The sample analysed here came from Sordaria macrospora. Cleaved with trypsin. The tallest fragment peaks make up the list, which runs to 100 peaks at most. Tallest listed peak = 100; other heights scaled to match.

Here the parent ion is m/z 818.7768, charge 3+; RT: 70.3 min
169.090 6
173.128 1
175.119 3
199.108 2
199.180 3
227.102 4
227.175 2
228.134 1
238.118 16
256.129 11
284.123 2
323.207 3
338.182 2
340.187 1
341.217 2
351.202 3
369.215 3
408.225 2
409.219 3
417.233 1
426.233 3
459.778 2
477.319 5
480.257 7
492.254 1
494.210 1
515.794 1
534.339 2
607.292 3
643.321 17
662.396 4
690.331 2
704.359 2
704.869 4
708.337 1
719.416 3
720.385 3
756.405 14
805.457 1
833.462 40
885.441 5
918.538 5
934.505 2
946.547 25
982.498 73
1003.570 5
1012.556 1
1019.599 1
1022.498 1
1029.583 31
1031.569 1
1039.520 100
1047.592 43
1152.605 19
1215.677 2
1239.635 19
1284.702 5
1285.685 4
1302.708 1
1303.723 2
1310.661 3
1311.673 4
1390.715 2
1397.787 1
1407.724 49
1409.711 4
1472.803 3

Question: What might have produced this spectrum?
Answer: LIIHGGAGNITPASLGPELYAAYR
Estimated probability: 99%

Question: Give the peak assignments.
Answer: 175.119 [y1], 338.182 [y2], 409.219 [y3], 480.257 [y4], 643.321 [y5], 756.405 [y6], 885.441 [y7], 982.498 [y8], 1039.520 [y9], 1152.605 [y10], 1239.635 [y11], 1310.661 [y12], 1407.724 [y13], 704.359 [y13++], 227.175 [b2], 477.319 [b4], 534.339 [b5], 662.396 [b7], 719.416 [b8], 833.462 [b9], 417.233 [b9++], 946.547 [b10], 1047.592 [b11], 1215.677 [b13], 1302.708 [b14], 1472.803 [b16], 1022.498 [y9-NH3], 408.225 [b9-H2O++], 1029.583 [b11-H2O], 1284.702 [b14-H2O], 1285.685 [b14-NH3], 1397.787 [b15-H2O], 199.180 [a2], 1019.599 [a11], 199.108 [int. TP], 227.102 [int. PE], 228.134 [int. NI], 238.118 [int. PAS-H2O], 256.129 [int. PAS], 284.123 [int. GPE], 340.187 [int. PEL], 369.215 [int. PASL], 426.233 [int. NITP], 1311.673 [y12 M+1]